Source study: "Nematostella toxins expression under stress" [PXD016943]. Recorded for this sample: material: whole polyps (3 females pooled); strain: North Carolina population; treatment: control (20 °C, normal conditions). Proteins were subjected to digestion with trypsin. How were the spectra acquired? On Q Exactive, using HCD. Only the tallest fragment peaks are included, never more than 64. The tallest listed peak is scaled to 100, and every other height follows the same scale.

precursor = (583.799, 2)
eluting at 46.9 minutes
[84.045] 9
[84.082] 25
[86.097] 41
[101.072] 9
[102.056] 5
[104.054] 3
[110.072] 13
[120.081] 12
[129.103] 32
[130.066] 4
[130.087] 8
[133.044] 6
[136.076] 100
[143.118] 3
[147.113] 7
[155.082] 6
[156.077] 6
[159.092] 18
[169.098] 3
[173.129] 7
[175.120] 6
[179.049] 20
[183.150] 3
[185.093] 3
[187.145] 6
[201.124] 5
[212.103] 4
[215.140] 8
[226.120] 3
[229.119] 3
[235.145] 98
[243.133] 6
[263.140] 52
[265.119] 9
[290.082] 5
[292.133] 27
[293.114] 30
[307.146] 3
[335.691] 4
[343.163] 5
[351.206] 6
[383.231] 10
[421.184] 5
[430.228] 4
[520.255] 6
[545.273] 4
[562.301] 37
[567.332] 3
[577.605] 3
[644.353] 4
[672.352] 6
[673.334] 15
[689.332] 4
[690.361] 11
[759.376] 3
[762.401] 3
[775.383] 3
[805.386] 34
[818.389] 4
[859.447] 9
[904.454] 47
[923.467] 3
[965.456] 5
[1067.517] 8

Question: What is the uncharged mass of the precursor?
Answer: 1165.583 Da, i.e. (m/z − 1.00728) × 2.

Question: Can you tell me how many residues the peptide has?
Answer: 10 residues.

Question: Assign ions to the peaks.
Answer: 147.113: y1 +K, 351.206: y3 +GF, 562.301: y5 +PN, 690.361: y6 +Q, 805.386: y7 +D, 904.454: y8 +V, 1067.517: y9 +Y, 263.140: b2 +VY, 129.103: y1-H2O, 130.087: y1-NH3, 545.273: y5-NH3, 673.334: y6-NH3, 235.145: a2, 212.103: internal-PN, 226.120: internal-QP, 343.163: internal-VDQ, 84.045: Q-NH3 immonium, 84.082: K-NH3 immonium, 101.072: Q immonium, 120.081: F immonium, 136.076: Y immonium

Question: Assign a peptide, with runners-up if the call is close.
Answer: VYVDQPNGFK
Posterior probability: 99%

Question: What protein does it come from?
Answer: MARVEL domain-containing protein (NEMVEDRAFT_v1g182641, A7RW51), residues 73 to 82.